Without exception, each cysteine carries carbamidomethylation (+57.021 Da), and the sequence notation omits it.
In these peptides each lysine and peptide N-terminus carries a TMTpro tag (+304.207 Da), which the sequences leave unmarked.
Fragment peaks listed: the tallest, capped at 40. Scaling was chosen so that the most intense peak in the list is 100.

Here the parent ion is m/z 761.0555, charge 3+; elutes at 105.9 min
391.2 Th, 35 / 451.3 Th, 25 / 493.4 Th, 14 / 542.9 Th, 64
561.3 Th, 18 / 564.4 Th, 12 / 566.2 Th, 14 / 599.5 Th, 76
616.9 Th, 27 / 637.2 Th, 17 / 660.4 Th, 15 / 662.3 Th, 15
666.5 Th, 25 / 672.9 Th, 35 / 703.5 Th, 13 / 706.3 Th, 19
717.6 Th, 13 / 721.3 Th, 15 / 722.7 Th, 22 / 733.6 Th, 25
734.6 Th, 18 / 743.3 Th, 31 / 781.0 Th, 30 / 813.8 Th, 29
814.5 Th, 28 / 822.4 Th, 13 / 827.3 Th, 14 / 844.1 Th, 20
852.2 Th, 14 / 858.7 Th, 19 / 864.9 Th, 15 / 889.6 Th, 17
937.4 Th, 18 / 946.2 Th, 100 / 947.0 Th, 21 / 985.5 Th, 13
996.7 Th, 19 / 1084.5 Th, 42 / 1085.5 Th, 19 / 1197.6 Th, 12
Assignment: LGFYAEVLFDTCGITDR
Match probability: 99%
Runners-up: none in contention
Modifications: only the fixed ones
Elemental formula: C97[13C]7H158N22[15N]2O31S
Mass error: +1.1 ppm
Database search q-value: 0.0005
Protein's organism: Homo sapiens
Order not fixed by the main ion series: L1-E6, V7-L8, D16-R17
Ions assigned:
391.2 y3
561.3 y5
721.3 y6
822.4 y7
937.4 y8
542.9 y9++
985.5 b6
493.4 b6++
672.9 b9++
781.0 b11++
889.6 b13++
946.2 b14++
996.7 b15++
599.5 b8++ or y10++
1084.5 y9 or b7
1197.6 b8 or y10

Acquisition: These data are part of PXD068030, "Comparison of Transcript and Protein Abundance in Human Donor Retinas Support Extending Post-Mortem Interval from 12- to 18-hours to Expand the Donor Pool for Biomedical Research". Sample source (organism): Homo sapiens. Protease for the digest: trypsin. Spectra were acquired by CID fragmentation; the instrument was Orbitrap Eclipse. Fragments were measured at unit resolution, so match them within 0.5 m/z.